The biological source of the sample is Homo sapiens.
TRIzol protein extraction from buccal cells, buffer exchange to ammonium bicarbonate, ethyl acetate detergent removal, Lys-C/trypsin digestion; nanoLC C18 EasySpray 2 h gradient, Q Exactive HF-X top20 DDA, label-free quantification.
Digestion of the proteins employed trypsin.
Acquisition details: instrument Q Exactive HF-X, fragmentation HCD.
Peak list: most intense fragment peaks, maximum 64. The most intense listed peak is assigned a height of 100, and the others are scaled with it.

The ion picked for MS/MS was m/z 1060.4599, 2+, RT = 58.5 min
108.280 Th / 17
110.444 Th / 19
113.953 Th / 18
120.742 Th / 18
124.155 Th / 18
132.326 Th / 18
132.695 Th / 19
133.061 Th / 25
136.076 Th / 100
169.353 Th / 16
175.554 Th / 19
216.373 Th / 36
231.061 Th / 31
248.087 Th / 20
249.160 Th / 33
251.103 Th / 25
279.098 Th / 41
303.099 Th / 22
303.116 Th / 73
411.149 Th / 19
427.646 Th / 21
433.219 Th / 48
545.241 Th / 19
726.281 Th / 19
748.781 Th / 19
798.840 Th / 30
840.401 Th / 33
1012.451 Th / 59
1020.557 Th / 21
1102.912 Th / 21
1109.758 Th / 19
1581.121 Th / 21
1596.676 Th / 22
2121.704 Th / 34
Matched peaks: 136.076 (imm(Y)), 1012.451 (b8), 433.219 (b3), 840.401 (b6), 231.061 (y2-NH3), 798.840 (b13++), 133.061 (y1), 1596.676 (b13), 248.087 (y2), 411.149 (y3)
Top candidate: REFPFYGDYGSNYLYDN
Match confidence: 90%
Modifications: none
Calculated monoisotopic mass: 2118.8959 Da
Mass error: +4.4 ppm
Matched intensity: 40%
Residues whose order the peaks leave open: R1-F3, P4-Y6, G7-D8, Y9-Y13